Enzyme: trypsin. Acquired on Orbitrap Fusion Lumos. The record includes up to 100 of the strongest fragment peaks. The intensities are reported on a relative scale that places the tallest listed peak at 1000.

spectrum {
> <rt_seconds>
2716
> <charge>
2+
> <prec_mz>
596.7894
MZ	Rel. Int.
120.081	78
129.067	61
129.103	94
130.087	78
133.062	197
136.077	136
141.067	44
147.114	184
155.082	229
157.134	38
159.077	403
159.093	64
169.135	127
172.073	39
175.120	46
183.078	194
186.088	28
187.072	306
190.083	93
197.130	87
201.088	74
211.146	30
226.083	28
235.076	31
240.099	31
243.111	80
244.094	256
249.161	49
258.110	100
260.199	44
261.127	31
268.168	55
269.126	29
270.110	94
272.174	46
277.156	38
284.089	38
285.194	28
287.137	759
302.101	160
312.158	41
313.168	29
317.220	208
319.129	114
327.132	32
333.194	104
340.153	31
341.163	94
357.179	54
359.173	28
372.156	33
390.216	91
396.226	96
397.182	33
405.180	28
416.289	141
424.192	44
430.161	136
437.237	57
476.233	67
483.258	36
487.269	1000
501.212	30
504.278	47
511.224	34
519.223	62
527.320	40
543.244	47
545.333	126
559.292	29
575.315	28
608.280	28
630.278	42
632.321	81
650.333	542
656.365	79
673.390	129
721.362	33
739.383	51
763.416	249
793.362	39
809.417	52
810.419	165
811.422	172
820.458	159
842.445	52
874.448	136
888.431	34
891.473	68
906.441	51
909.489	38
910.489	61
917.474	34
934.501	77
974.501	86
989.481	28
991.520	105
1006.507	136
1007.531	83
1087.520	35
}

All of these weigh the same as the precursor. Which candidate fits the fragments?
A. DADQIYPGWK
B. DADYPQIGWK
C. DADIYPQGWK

It's A: DADQIYPGWK. The b and y ion matches total 12 for A, 7 for B and 7 for C.

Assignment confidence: confident, 99%
Assigned peaks: {"y1": 147.114, "y2": 333.194, "y3": 390.216, "y4": 487.269, "y5": 650.333, "y6": 763.416, "y7": 891.473, "y8": 1006.507, "b2": 187.072, "b3": 302.101, "b4": 430.161, "b5": 543.244, "y1-18": 129.103, "y1-17": 130.087, "y7-17": 874.448, "y8-17": 989.481, "b3-18": 284.089, "a2": 159.077, "int(PGW)": 341.163, "int(DQI)": 357.179, "Imm-Y": 136.077, "Imm-W": 159.093}